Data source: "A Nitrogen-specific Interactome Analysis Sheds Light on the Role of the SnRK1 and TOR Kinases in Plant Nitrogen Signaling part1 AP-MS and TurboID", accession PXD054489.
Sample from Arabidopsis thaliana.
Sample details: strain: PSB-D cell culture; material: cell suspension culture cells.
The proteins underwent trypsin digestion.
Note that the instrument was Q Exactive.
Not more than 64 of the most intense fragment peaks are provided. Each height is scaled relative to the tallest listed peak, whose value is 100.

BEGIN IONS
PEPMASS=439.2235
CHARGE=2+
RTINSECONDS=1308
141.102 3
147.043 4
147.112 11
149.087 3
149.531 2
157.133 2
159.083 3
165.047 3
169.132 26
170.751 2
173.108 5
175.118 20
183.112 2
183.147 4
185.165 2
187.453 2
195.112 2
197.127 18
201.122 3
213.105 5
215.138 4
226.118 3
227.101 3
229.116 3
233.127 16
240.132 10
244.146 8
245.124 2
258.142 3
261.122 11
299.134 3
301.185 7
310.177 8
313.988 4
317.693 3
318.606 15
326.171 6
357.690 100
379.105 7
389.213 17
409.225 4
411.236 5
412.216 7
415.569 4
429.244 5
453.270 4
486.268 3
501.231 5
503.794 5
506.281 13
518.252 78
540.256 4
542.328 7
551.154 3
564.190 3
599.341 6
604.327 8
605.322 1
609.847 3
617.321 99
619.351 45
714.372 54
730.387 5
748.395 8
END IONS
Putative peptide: YPVEVDR [near certain]
Modified residues: none
Error: -1.9 ppm
Bond coverage: 5 of 6
Observed mass: 876.432 Da
Residues whose order the peaks leave open: V5-D6
Peak annotations:
internal PV-CO	169.132
y1	175.118
internal PV	197.127
internal VE-CO	201.122
internal VE	229.116
a2	233.127
b2	261.122
internal PVE	326.171
y6²⁺	357.690
y3	389.213
y4-NH3	501.231
y4	518.252
y5	617.321
y6	714.372